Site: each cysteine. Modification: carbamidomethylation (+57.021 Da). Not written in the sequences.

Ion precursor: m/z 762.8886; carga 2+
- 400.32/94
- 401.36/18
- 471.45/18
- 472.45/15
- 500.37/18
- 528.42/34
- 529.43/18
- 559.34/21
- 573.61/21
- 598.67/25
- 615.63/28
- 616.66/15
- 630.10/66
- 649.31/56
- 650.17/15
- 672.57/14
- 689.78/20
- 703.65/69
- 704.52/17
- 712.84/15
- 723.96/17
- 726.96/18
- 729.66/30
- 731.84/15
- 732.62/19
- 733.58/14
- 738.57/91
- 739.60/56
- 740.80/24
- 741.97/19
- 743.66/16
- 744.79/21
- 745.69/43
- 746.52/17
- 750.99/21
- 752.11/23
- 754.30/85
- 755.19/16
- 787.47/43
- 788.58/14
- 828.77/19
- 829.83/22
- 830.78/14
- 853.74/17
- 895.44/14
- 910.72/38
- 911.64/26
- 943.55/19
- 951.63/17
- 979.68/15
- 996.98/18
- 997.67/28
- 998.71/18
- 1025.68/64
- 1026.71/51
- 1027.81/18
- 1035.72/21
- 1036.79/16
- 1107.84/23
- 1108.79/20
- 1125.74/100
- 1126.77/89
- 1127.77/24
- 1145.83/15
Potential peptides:
- DLTGLDGDPLGAPGAR (firm, 99%)
Chemical formula: C64H105N19O24
Theoretical neutral mass: 1523.7580 Da
Error: +3.1 ppm
Intensity explained: 53%
Bonds covered: 9 of 15
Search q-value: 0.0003
Protein: Auxin-repressed protein (SELMODRAFT_144593, D8R815)
Protein positions: 35-50
Protein's organism: Selaginella moellendorffii
Fragment assignments: 400.32 (y(4)); 401.36 (y(4) isotope); 471.45 (y(5)); 500.37 (b(5)); 528.42 (y(6)); 598.67 (y(13) 2+); 649.31 (y(14) 2+); 672.57 (b(7)); 738.57 (y(8)); 739.60 (y(8) isotope); 754.30 (p-H2O 2+); 787.47 (b(8)); 788.58 (b(8) isotope); 853.74 (y(9)); 910.72 (y(10)); 911.64 (y(10) isotope); 979.68 (b(10)-H2O); 997.67 (b(10)); 998.71 (b(10) isotope); 1025.68 (y(11)); 1026.71 (y(11) isotope); 1125.74 (b(12)); 1126.77 (b(12) isotope)

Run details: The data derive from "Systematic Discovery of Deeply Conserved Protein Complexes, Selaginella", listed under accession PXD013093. This one is from Selaginella moellendorffii. Recorded for this sample: run type: fraction series; material: green tissue; extract: native protein extract, size exclusion chromatography; fraction: SEC fraction 30. Proteins were subjected to digestion with trypsin. Instrument for these spectra: Orbitrap Fusion Lumos. Low-resolution MS/MS; allow 0.5 m/z on fragment masses.